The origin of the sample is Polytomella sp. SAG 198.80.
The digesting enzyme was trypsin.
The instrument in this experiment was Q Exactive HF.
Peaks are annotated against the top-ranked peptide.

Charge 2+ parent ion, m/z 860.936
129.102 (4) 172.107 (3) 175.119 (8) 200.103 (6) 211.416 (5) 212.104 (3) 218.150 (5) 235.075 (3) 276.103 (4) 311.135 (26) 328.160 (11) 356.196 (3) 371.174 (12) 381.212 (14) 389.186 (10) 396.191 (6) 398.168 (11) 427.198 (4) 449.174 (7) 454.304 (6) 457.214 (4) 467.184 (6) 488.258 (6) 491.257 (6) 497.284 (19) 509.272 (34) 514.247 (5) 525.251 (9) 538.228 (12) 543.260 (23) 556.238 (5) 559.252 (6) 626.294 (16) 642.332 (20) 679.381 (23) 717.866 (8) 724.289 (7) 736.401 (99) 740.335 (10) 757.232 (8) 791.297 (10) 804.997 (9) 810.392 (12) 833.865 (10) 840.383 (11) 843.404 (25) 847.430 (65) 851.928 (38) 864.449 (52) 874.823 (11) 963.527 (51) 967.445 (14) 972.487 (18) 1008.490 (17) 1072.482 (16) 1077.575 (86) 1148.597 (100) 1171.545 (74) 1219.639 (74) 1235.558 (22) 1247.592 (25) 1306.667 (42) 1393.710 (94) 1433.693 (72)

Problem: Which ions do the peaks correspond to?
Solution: y2 +AK 218.150; y3 +Y 381.212; y5 +GA 509.272; y7 +GL 679.381; y8 +G 736.401; y9 +Q 864.449; y10 +V 963.527; y11 +N 1077.575; y12 +A 1148.597; y13 +A 1219.639; y14 +S 1306.667; y15 +S 1393.710; b2 +QA 200.103; b3 +Q 328.160; y1-H2O 129.102; y9-NH3 847.430; b3-NH3 311.135; b4-NH3 398.168; b6-NH3 556.238; b7-H2O 626.294; b8-H2O 740.335; b9-NH3 840.383; b10-H2O 967.445; a2 172.107; prec-H2O 2+ 851.928

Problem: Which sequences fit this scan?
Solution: QAQSSAANVQGGLGAYAK, probability 99%

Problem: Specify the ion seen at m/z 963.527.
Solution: The ion y10 gives the peak at m/z 963.527; it corresponds to the last 10 residues (VQGGLGAYAK), charge 1+.

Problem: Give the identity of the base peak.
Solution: The ion at m/z 1148.597 is y12, corresponding to the last 12 residues (ANVQGGLGAYAK), charge 1+.

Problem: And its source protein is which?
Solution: tRNA synthetases class I catalytic domain-containing protein (PPAR00522_LOCUS7751, A0A7S0UX92, Polytomella parva), residues 1001 to 1018 (other genes whose proteins hold it: 1).